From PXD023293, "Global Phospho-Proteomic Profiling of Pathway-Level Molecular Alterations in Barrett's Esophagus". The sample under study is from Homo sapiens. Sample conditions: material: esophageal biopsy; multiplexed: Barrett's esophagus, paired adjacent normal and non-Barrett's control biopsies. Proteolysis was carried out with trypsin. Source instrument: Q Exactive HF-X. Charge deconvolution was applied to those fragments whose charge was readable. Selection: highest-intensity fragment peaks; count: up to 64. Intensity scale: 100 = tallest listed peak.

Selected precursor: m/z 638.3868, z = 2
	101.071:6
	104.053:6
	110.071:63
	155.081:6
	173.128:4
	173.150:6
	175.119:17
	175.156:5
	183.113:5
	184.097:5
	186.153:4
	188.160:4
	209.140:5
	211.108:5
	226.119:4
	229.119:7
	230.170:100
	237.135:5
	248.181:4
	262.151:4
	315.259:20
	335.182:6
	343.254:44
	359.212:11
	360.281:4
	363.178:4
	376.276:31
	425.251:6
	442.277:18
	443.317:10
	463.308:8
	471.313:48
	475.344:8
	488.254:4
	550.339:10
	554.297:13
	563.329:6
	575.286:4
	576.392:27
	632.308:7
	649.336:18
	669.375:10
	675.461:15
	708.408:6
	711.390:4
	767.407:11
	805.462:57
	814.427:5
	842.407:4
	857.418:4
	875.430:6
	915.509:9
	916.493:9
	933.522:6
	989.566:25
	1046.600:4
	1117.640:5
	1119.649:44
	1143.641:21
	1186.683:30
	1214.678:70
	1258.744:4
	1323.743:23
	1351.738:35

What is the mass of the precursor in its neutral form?
1274.759 Da, from (m/z − 1.00728) × 2.

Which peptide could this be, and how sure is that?
  [+229.1629]-LQPASSSK[+229.1629]	very high

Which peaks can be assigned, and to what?
cleaved tag	230.170
y6	805.462
b2	471.313
b1	343.254
y1	376.276
a1	315.259
a2	443.317
y3	550.339
y7-H2O	915.509
y7-NH3	916.493
y2	463.308
y5	708.408
imm. Q	101.071
y7	933.522

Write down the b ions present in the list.
b1 and b2.

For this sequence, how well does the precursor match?
The m/z calculates to 638.3873, so the error is -0.7 ppm.

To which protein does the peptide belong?
ADP-ribosylation factor-binding protein GGA2 (GGA2, Q9UJY4), residues 546 to 553.

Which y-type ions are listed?
y1, y2, y3, y5, y6 and y7.